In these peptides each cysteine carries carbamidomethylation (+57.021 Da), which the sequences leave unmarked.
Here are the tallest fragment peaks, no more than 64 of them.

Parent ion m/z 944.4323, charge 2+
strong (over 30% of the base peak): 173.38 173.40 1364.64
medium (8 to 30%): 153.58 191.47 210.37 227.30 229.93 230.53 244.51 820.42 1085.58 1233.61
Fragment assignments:
y8: 820.42
y12: 1233.61
y13 +M: 1364.64
Interpretation: GATFM[Oxidation]MGQEVTELTGSGR (0.55)
Measured neutral mass: 1886.850 Da

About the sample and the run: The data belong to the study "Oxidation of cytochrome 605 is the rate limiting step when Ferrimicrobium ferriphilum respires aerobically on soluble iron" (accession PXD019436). The biological source of the sample is Ferrimicrobium acidiphilum DSM 19497. The sample: run type: fraction series; strain: DSM 19497; material: cells; fraction: basic reverse phase fraction 10. Digestion enzyme: trypsin. Spectra were acquired by HCD fragmentation; the instrument was Orbitrap Fusion.